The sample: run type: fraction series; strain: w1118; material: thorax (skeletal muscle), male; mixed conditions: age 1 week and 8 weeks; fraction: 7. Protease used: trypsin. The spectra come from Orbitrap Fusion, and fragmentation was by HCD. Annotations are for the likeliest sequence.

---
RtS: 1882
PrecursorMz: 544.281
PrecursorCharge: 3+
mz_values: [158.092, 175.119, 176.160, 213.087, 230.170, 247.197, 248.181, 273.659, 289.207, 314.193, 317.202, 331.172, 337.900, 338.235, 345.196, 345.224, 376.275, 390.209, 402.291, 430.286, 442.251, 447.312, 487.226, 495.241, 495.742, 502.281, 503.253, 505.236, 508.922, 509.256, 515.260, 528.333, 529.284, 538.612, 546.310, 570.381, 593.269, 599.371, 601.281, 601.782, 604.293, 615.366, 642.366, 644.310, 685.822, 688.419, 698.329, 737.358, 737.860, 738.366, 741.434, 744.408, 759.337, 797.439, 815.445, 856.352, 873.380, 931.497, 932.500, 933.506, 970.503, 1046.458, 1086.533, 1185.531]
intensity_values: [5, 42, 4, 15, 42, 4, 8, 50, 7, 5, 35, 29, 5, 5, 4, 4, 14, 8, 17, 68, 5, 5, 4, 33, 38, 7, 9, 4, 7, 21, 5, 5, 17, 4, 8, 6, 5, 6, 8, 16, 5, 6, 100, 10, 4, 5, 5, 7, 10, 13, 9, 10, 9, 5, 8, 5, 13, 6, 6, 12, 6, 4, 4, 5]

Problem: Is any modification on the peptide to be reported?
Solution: Yes, report a TMT 6/10/11-plex tag on the N-terminus.

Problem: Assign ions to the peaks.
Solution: y_1 = 175.119, y_4 = 546.310, y_4 2+ = 273.659, y_5 2+ = 331.172, y_8 2+ = 495.241, y_10 2+ = 601.281, b_1 = 317.202, b_2 = 430.286, b_4 = 642.366, b_5 = 741.434, b_7 = 970.503, y_1-NH3 = 158.092, y_2-NH3 = 314.193, y_3-NH3 = 442.251, y_4-NH3 = 529.284, y_5-NH3 = 644.310, y_6-NH3 = 759.337, y_7-NH3 = 873.380, a_1 = 289.207, a_2 = 402.291, precursor-NH3 3+ = 538.612, internal PD = 213.087, internal DSQR = 487.226, whole tag = 230.170, y_8 2+ 13C = 495.742

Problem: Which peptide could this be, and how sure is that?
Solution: (+229.16)-SLPDVNDDSQRR, 0.99

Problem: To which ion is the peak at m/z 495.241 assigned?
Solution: m/z 495.241: y_8 2+, the last 8 residues (VNDDSQRR), charge 2+.

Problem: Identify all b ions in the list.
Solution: b1, b2, b4, b5 and b7.

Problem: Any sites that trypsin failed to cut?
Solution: After R11; 1 in total.